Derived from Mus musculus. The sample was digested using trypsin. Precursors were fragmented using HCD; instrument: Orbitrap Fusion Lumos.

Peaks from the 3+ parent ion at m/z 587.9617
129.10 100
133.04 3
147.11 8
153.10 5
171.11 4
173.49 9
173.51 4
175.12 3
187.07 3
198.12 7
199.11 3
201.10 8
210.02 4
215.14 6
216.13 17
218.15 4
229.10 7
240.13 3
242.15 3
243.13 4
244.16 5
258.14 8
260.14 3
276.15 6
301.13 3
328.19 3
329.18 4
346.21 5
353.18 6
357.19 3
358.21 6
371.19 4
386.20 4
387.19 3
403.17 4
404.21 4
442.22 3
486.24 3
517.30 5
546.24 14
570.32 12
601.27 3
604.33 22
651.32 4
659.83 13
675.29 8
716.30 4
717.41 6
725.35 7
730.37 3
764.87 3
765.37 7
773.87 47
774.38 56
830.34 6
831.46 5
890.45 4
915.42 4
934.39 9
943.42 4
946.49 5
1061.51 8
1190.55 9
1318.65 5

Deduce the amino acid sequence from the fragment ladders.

Precursor m/z 587.9617 at 3+ works out to 1760.863 Da neutral mass.

Here is the y series, read from the C-terminus and starting from water plus a proton (19.018):
y1 147.11: +128.09 = K
y2 276.15: +129.04 = E
y3 404.21: +128.06 = Q
y4 517.30: +113.09 = L/I
y5 604.33: +87.03 = S
y6 717.41: +113.08 = L/I
y7 831.46: +114.05 = N
y8 946.49: +115.03 = tentatively D
y9 1061.51: +115.02 = D
y10 1190.55: +129.04 = E
y11 1318.65: +128.10 = K
The last y ion falls 443.22 short of MH+, which corresponds to a stretch that the mass alone does not identify

Together the steps give <gap 443.22>KED<gap 115.03>NLSLQEK, with each open stretch written as its mass. Mass does not tell L from I, so L stands for either.

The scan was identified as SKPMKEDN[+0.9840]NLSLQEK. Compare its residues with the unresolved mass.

SKPM accounts for the 443.22 gap (calc. 443.220).
N[+0.9840] accounts for the 115.03 gap (calc. 115.027).
Whole peptide: calculated 1760.861 Da, measured 1760.863.

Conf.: 0.90
Runners-up: SKPMKEDNN[+0.9840]LSLQEK (prob. 0.05)
Assigned peaks, assuming the first: y1-H2O 129.10 | y1 147.11 | b2-H2O 198.12 | b2-NH3 199.11 | b2 216.13 | y2-H2O 258.14 | y2 276.15 | int SLQ 329.18 | int LQE-H2O 353.18 | int KPM 357.19 | int LQE 371.19 | y3-H2O 386.20 | y3-NH3 387.19 | y3 404.21 | int PMKE 486.24 | y4 517.30 | int PMKED 601.27 | y5 604.33 | y11-NH3 2+ 651.32 | y11 2+ 659.83 | y6 717.41 | y12 2+ 725.35 | y13-H2O 2+ 764.87 | y13-NH3 2+ 765.37 | y13 2+ 773.87 | y13 2+ isotope 774.38 | y7 831.46 | y8 946.49 | y9 1061.51 | y10 1190.55 | y11 1318.65